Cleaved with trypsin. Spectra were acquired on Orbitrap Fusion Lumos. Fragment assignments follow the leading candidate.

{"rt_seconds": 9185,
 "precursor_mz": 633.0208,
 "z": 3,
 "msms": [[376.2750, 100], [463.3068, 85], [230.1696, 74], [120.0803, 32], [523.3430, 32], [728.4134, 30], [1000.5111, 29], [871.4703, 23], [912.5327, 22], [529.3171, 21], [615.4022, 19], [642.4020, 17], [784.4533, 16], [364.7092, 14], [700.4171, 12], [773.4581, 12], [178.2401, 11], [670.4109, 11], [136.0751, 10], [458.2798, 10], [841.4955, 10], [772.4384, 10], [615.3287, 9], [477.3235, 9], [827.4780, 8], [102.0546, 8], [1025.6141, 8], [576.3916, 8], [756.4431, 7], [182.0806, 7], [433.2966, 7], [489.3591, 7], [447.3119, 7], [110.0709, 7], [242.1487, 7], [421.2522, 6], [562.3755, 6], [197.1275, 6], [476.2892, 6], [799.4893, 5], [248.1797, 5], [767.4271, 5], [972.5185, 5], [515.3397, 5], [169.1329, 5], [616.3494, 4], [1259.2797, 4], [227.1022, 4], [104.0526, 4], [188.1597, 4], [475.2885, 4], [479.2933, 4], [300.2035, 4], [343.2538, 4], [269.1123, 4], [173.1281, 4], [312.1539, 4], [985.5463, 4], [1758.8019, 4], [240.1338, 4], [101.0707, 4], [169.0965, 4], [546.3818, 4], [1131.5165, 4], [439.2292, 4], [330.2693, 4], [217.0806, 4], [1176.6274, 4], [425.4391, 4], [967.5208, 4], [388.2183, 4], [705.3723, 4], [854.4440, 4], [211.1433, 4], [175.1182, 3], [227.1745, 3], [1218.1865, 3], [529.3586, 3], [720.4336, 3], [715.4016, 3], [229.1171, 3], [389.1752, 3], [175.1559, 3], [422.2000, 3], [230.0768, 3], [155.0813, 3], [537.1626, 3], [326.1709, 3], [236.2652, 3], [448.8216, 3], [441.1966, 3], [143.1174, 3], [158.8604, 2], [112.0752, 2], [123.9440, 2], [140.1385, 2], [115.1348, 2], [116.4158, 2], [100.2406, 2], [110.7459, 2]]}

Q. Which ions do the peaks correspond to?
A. 376.2750 = y1, 523.3430 = y2, 670.4109 = y3, 784.4533 = y4, 343.2538 = b1, 458.2798 = b2, 529.3171 = b3, 642.4020 = b4, 756.4431 = b5, 871.4703 = b6, 1000.5111 = b7, 767.4271 = y4-NH3, 854.4440 = b6-NH3, 972.5185 = a7, 102.0546 = immonium E, 120.0803 = immonium F, 230.1696 = intact tag

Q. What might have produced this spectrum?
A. (tmt)-LDALNDEINFFK(tmt)
How sure: firm, 99%

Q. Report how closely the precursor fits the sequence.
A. Expected m/z 633.0206; deviation +0.4 ppm.

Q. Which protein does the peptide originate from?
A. Keratin, type II cytoskeletal 7 (KRT7, A0ABI8AL73), residues 217 to 228.